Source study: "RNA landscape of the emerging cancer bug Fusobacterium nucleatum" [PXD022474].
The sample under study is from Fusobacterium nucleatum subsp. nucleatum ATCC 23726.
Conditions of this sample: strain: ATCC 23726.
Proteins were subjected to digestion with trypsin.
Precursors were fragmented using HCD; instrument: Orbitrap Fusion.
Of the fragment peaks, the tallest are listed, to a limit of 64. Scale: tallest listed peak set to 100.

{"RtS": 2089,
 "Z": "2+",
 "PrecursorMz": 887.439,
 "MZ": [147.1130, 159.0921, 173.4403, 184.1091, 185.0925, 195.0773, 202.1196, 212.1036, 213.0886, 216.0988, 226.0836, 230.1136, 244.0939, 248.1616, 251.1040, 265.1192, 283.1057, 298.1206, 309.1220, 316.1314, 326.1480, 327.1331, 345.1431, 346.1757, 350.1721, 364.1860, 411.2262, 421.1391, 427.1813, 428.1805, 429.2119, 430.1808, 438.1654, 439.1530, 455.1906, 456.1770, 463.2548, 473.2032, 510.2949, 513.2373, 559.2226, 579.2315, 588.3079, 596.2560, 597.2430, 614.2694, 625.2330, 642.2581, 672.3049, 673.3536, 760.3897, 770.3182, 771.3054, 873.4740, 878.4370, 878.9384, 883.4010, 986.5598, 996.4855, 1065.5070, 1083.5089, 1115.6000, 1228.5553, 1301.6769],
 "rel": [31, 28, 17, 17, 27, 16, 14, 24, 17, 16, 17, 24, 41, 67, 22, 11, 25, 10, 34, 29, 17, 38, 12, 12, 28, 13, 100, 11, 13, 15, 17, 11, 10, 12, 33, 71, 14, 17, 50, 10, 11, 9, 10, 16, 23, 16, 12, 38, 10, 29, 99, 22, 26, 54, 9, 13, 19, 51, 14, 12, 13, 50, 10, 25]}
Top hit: QTNEWELISYVYTK (0.99)
Modified residues: none
Bond coverage: 11 of 13
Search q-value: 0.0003
Species: Fusobacterium nucleatum
Precursor neutral mass: 1772.863 Da
Fragment matches:
147.1130 y1 +K
248.1616 y2 +T
411.2262 y3 +Y
510.2949 y4 +V
673.3536 y5 +Y
760.3897 y6 +S
873.4740 y7 +I
986.5598 y8 +L
1115.6000 y9 +E
1301.6769 y10 +W
230.1136 b2 +QT
473.2032 b4 +NE
212.1036 b2-H2O
213.0886 b2-NH3
326.1480 b3-H2O
327.1331 b3-NH3
455.1906 b4-H2O
456.1770 b4-NH3
642.2581 b5-NH3
770.3182 b6-H2O
771.3054 b6-NH3
883.4010 b7-H2O
996.4855 b8-H2O
1083.5089 b9-H2O
202.1196 a2
878.4370 precursor-H2O++
878.9384 precursor-NH3++
216.0988 TN internal
226.0836 NE-H2O internal
244.0939 NE internal
251.1040 SY internal
265.1192 YT internal
298.1206 EW-H2O internal
316.1314 EW internal
345.1431 TNE internal
346.1757 ISY-H2O internal
350.1721 SYV internal
364.1860 ISY internal
429.2119 WEL internal
463.2548 ISYV internal
513.2373 SYVY internal
159.0921 imm W